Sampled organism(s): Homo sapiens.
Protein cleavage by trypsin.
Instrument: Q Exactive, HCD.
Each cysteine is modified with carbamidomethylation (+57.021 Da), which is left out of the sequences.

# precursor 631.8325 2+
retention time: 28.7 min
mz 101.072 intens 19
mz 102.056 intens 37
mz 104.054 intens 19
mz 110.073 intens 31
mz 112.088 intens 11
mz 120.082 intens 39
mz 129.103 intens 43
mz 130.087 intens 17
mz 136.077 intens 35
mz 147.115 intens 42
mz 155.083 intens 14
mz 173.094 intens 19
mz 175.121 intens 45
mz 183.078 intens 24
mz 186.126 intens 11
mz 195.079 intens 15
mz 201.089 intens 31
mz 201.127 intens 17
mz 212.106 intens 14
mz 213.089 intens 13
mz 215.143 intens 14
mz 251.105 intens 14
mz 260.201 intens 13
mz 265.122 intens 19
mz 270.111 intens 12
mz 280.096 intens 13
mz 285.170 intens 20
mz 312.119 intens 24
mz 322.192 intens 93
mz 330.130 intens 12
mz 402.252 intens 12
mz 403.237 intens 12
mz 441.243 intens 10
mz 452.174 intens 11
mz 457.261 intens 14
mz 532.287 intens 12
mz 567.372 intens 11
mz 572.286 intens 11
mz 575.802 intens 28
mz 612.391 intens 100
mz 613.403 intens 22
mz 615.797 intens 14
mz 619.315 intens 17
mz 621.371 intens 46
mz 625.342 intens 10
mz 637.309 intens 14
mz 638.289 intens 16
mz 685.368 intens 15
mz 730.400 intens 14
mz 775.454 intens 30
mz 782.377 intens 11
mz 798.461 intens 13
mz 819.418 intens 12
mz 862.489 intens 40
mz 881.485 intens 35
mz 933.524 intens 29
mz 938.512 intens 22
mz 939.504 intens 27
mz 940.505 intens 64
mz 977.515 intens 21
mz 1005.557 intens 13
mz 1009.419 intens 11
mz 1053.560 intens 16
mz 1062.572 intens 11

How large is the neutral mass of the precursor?
1261.650 Da = 2 × (m/z − 1.00728).

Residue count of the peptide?
The peptide has 11 residues.

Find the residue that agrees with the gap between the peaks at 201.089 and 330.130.
With a residue mass of 129.043, glutamate (E) matches the gap of 129.041.

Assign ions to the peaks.
175.121: y1 +R | 402.252: y3 +LN | 612.391: y5 +PI | 775.454: y6 +Y | 862.489: y7 +S | 933.524: y8 +A | 1062.572: y9 +E | 201.089: b2 +EA | 330.130: b3 +E | 183.078: b2-18 | 312.119: b3-18 | 102.056: a1 | 173.094: a2 | 112.088: imm R-17 | 136.077: imm Y

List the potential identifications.
EAEASYPILNR
Confidence in the match: very high

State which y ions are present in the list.
y1, y3, y5, y6, y7, y8 and y9.

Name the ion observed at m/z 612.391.
m/z 612.391 is labelled y5, which refers to the last 5 residues (PILNR), charge 1+.

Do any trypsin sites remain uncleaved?
None present.